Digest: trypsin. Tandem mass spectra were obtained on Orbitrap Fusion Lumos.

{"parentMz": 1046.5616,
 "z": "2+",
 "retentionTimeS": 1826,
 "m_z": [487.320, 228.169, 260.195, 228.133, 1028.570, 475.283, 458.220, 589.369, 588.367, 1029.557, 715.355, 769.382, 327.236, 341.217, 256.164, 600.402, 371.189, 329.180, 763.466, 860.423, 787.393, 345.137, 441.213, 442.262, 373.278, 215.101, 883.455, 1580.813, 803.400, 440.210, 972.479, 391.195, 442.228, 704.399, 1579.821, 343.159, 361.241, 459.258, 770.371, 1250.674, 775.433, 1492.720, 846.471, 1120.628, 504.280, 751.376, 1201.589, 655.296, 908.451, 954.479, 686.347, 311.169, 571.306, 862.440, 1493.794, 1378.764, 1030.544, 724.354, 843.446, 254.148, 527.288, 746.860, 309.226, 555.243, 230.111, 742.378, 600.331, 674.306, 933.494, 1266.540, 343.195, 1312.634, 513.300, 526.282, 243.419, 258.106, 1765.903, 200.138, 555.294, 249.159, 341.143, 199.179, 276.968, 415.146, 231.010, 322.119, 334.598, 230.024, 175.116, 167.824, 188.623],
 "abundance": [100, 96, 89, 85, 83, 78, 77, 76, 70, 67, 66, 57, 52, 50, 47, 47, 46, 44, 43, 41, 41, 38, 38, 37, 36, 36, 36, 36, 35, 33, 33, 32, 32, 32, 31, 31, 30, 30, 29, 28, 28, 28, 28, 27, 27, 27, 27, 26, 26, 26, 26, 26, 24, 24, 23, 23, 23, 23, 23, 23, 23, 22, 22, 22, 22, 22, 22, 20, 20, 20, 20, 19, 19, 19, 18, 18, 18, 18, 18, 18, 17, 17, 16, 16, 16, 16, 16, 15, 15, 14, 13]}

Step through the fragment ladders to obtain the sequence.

The precursor at m/z 1046.5616 with charge 2+ has a neutral mass of 2091.109 Da.

Series: y; read from: C-terminus; start: water plus a proton (19.018):
y2 260.195: +241.177 = a gap that may be K + L/I (this step gives no order)
y3 373.278: +113.083 = L/I
y4 487.320: +114.042 = N
y5 600.402: +113.082 = L/I
y6 763.466: +163.064 = Y
y ion 1120.628: +357.162 = residues not identified by this step
y ion 1579.821: +459.193 = residues not identified by this step
Beyond the last y ion, up to the whole peptide (MH+): 512.29 = residues not identified by this step

Start at 1.007 (a proton) and follow the b series from the N-terminus:
b2 228.169: +227.162 = a gap that may be K + V (this step gives no order)
b3 327.236: +99.067 = V
b4 442.262: +115.026 = D
b5 513.300: +71.038 = A
b6 600.331: +87.031 = S
b7 715.355: +115.024 = D
b8 843.446: +128.091 = K
b ion 1201.589: +358.143 = residues not identified by this step
b ion 1492.720: +291.131 = a gap that may be Q + Y (this step gives no order)

b 843.446 plus y 1120.628 differs from the neutral mass plus two protons by 129.05 = E
b 1201.589 plus y 1120.628 differs from the neutral mass plus two protons by 229.09 = a gap that may be Q + T (this step gives no order)
b 1201.589 plus y 763.466 differs from the neutral mass plus two protons by 128.07 = Q

Partial sequence: {227.162}VDASDKE{229.09}QYLNL{241.177}. L is written for L/I.

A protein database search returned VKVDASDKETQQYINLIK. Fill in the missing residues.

VK weighs 227.163, for the gap of 227.162.
TQ weighs 229.106, for the gap of 229.09.
IK weighs 241.179, for the gap of 241.177.
The peptide's calculated mass is 2091.121 Da.

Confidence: 99%
Peak annotations: 487.32 = y4, 228.17 = b2, 260.20 = y2, 715.36 = b7, 327.24 = b3, 341.22 = internal-INL, 600.40 = y5, 763.47 = y6, 860.42 = b15^2+, 442.26 = b4, 373.28 = y3, 1580.81 = y13 iso1, 803.40 = b14^2+, 391.20 = internal-YIN, 1579.82 = y13, 1492.72 = b13, 1120.63 = y9, 504.28 = internal-YINL, 1201.59 = b11, 908.45 = b16-NH3^2+, 954.48 = b9-H2O, 843.45 = b8, 746.86 = b13^2+, 309.23 = b3-H2O, 600.33 = b6, 343.20 = internal-KVD, 1312.63 = b12-NH3, 513.30 = b5